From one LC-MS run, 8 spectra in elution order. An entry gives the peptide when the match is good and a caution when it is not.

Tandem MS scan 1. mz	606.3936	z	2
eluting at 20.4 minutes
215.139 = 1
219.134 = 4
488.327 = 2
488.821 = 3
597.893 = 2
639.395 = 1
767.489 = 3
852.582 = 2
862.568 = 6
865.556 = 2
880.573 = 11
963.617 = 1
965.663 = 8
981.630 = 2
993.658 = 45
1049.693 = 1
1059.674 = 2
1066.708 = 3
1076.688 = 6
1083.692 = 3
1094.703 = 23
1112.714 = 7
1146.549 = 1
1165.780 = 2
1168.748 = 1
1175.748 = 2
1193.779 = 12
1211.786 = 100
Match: KPREKKLITV
ID confidence: firm, 99%
Chemical formula: C55H102N16O14
Order not shown by the fragments: P2-K5
Marked peaks: 219.134 [y2], 1083.692 [y9], 639.395 [b5], 767.489 [b6], 880.573 [b7], 993.658 [b8], 1094.703 [b9], 862.568 [b7-H2O], 488.327 [b8-H2O(2+)], 488.821 [b8-NH3(2+)], 1076.688 [b9-H2O], 852.582 [a7], 965.663 [a8], 1066.708 [a9], 1211.786 [p], 215.139 [int(IT)]

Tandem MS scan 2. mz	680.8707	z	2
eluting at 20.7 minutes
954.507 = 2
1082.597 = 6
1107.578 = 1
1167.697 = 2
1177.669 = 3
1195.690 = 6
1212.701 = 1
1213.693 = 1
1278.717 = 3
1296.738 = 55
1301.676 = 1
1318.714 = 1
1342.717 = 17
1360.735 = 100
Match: RPRLTSNEKLM[Oxidation]
ID confidence: good, 90%
Chemical formula: C56H101N19O18S
Order not shown by the fragments: R1-P2, R3-E8
Marked peaks: 1107.578 [y9], 954.507 [b8], 1082.597 [b9], 1195.690 [b10], 1177.669 [b10-H2O], 1167.697 [a10], 1360.735 [p]

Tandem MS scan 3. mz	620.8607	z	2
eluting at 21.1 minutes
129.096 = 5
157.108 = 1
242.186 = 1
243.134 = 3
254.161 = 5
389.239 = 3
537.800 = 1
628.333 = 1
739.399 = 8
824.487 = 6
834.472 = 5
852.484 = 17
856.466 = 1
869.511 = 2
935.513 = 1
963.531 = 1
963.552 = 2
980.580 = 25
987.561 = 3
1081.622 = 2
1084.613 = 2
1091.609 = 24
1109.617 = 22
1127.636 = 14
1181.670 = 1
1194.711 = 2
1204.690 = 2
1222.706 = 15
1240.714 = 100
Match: RPHYGKLKEI
ID confidence: firm, 98%
Chemical formula: C57H93N17O14
Order not shown by the fragments: H3-K6
Marked peaks: 389.239 [y3], 987.561 [y8], 1084.613 [y9], 254.161 [b2], 739.399 [b6], 852.484 [b7], 980.580 [b8], 1109.617 [b9], 243.134 [y2-H2O], 834.472 [b7-H2O], 963.552 [b8-NH3], 1091.609 [b9-H2O], 824.487 [a7], 1081.622 [a9], 1240.714 [p], 242.186 [int(KL)]

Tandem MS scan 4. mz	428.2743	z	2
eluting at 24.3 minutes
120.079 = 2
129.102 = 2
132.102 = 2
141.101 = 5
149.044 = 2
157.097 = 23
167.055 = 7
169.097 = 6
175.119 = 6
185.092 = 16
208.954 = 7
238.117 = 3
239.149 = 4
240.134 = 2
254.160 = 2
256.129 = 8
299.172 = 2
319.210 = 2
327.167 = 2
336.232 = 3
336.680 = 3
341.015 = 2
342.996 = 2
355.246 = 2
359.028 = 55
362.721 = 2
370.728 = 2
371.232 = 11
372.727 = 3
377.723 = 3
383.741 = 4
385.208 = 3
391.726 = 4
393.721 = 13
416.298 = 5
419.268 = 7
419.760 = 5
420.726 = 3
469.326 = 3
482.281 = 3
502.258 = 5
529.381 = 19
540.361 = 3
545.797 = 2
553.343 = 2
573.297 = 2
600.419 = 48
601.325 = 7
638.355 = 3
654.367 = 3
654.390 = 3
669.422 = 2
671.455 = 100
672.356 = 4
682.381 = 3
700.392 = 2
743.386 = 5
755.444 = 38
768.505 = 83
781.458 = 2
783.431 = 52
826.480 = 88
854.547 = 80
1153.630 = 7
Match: SPAALRKL
ID confidence: firm, 99%
Chemical formula: C38H70N12O10
Order not shown by the fragments: R6-K7
Marked peaks: 132.102 [y1], 416.298 [y3], 529.381 [y4], 600.419 [y5], 671.455 [y6], 336.232 [y6(2+)], 768.505 [y7], 185.092 [b2], 256.129 [b3], 327.167 [b4], 238.117 [b3-H2O], 157.097 [a2], 299.172 [a4], 419.268 [p-H2O(2+)], 419.760 [p-NH3(2+)], 141.101 [int(PA-CO)], 169.097 [int(PA)], 240.134 [int(PAA)], 469.326 [int(ALRK)]

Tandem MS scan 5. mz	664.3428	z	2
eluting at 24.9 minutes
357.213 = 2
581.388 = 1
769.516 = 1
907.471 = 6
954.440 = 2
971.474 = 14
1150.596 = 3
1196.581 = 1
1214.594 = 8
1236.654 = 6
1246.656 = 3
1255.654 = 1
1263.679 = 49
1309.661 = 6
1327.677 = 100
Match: M[Oxidation]PREVARDPQL
ID confidence: tentative, 60%
Marked peaks: 357.213 [y3], 971.474 [b8], 1196.581 [b10], 907.471 [b8-CH4SO], 954.440 [b8-NH3], 1327.677 [p]

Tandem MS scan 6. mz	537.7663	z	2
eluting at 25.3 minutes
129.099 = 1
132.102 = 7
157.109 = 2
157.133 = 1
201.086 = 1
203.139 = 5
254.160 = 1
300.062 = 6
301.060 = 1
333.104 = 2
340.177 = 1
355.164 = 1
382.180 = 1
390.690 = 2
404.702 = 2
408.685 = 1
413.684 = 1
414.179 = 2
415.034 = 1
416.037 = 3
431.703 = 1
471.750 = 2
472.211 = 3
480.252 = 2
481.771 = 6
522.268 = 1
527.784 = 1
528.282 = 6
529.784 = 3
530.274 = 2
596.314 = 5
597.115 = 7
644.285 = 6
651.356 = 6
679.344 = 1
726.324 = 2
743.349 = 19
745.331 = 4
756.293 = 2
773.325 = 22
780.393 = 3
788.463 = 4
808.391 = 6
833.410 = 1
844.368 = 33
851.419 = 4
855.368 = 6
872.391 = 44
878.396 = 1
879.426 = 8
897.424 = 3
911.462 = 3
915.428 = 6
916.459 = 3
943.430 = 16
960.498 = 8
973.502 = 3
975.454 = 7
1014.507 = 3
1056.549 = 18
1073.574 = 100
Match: VPRENM[Oxidation]EAI
ID confidence: firm, 99%
Chemical formula: C44H75N13O16S
Order not shown by the fragments: R3-N5
Marked peaks: 132.102 [y1], 203.139 [y2], 878.396 [y7], 975.454 [y8], 596.314 [b5], 743.349 [b6], 872.391 [b7], 943.430 [b8], 911.462 [y8-CH4SO], 726.324 [b6-NH3], 808.391 [b7-CH4SO], 855.368 [b7-NH3], 879.426 [b8-CH4SO], 915.428 [a8], 644.285 [int(PRENM[Oxidation])], 773.325 [int(PRENM[Oxidation]E)]

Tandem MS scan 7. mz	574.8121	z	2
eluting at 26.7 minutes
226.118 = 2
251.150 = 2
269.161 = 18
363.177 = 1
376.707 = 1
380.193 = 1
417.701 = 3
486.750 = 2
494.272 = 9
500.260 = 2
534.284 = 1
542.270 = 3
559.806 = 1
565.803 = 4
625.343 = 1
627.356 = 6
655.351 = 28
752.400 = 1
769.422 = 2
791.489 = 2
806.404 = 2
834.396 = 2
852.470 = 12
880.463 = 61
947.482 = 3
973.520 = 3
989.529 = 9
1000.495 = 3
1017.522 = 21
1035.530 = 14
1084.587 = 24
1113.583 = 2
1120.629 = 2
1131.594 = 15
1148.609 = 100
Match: SPRNSLPQHL
ID confidence: firm, 99%
Chemical formula: C49H81N17O15
Order not shown by the fragments: S1-S5
Marked peaks: 269.161 [y2], 494.272 [y4], 542.270 [b5], 655.351 [b6], 752.400 [b7], 376.707 [b7(2+)], 880.463 [b8], 1017.522 [b9], 251.150 [y2-H2O], 380.193 [y3-NH3], 1000.495 [b9-NH3], 500.260 [b9-H2O(2+)], 627.356 [a6], 852.470 [a8], 989.529 [a9], 565.803 [p-H2O(2+)], 226.118 [int(PQ)], 363.177 [int(PQH)]

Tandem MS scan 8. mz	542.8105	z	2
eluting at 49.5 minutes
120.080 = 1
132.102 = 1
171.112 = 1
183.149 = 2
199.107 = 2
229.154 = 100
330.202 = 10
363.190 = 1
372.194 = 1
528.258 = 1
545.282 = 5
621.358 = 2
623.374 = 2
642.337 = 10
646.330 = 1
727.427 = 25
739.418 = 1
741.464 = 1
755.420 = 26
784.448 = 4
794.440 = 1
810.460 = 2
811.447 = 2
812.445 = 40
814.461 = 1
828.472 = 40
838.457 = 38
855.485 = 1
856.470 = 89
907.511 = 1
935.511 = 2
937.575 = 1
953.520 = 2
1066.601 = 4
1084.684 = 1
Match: GPRFSPITPL
ID confidence: firm, 99%
Chemical formula: C51H81N13O13
Order not shown by the fragments: G1-S5
Marked peaks: 132.102 [y1], 229.154 [y2], 330.202 [y3], 545.282 [b5], 642.337 [b6], 755.420 [b7], 856.470 [b8], 953.520 [b9], 528.258 [b5-NH3], 838.457 [b8-H2O], 935.511 [b9-H2O], 727.427 [a7], 828.472 [a8], 171.112 [int(TP-CO)], 199.107 [int(TP)], 120.080 [immonium F]

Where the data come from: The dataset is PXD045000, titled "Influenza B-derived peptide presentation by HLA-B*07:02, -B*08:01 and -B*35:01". The sample analysed here came from Homo sapiens. Recorded for this sample: strain: C1R.B*07:02; material: B-lymphoblastoid cells; genotype: transfected with HLA-B*07:02; treatment: uninfected; extract: HLA class I peptides immunopurified with W6/32 antibody; fraction: pool 3. The experiment did not involve protease digestion of the sample. Spectrometer: Q Exactive.